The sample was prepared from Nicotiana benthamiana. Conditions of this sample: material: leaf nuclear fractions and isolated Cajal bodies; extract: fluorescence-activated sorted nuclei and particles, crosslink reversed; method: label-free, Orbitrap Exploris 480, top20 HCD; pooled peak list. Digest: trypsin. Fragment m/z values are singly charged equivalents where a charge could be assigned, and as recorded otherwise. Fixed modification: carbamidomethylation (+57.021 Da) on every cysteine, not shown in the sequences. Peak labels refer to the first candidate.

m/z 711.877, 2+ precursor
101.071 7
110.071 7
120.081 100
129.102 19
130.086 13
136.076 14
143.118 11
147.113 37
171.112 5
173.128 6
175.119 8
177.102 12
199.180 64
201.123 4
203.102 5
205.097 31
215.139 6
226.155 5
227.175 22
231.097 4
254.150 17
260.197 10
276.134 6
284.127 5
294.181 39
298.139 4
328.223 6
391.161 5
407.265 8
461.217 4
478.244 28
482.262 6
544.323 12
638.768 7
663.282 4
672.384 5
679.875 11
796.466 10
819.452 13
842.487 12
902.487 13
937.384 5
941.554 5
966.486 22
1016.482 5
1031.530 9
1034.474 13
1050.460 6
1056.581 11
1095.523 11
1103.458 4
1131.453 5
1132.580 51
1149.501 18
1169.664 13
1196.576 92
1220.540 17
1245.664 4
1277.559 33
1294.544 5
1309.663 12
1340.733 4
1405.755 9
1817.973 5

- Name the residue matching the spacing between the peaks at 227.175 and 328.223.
  With a residue mass of 101.048, threonine (T) matches the gap of 101.048.

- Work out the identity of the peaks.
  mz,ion
147.113,y1 +K
260.197,y2 +L
407.265,y3 +F
544.323,y4 +H
672.384,y5 +Q
819.452,y6 +F
966.486,y7 +M(ox)
1095.523,y8 +E
1196.576,y9 +T
1309.663,y10 +I
227.175,b2 +LI
328.223,b3 +T
1016.482,b8
129.102,y1-H2O
130.086,y1-NH3
902.487,y7-CH4SO
1031.530,y8-CH4SO
1132.580,y9-CH4SO
1245.664,y10-CH4SO
199.180,a2
679.875,prec-CH4SO++
203.102,internal TE-CO
215.139,internal IT
231.097,internal TE
276.134,internal FQ
101.071,immonium Q
110.071,immonium H
120.081,immonium F

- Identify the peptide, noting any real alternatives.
  LITEM(ox)FQHFLK
Confidence in the match: 0.99

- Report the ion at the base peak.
  The ion observed at m/z 120.081 is immonium F. It represents the immonium ion of phenylalanine.

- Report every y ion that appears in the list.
  y1, y2, y3, y4, y5, y6, y7, y8, y9 and y10.

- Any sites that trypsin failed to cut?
  None were missed.